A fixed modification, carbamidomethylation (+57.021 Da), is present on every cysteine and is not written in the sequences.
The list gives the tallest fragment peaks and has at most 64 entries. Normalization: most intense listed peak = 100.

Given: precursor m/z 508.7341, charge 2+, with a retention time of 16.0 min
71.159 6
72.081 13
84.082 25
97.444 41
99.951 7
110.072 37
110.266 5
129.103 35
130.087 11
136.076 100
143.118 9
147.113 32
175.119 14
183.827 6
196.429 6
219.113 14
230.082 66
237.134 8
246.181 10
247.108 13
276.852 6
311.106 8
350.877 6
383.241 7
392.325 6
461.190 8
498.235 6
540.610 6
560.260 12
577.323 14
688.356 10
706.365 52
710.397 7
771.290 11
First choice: YM[Oxidation]EGHHVK, 99%
Mass error: -0.9 ppm
Matched intensity: 64%
Residues the ladder does not order: Y1-M2, G4-H5
Peak labels:
72.08	V immonium
84.08	K-NH3 immonium
110.07	H immonium
129.10	y1-H2O
130.09	y1-NH3
136.08	Y immonium
147.11	y1
237.13	internal-HV
246.18	y2
247.11	b2-CH4SO
311.11	b2
383.24	y3
461.19	internal-EGHH
577.32	y5
688.36	y6-H2O
706.37	y6
771.29	b6

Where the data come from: Taxon: Mus musculus. Recorded for this sample: material: whole brain lysate immunoprecipitate; treatment: anti-Gαo IP, GDP; dose: 100 µM nucleotide; extract: gel plug in-gel tryptic digest. The enzyme used for digestion was trypsin. The measurements used Q Exactive Plus as the mass spectrometer and HCD for fragmentation.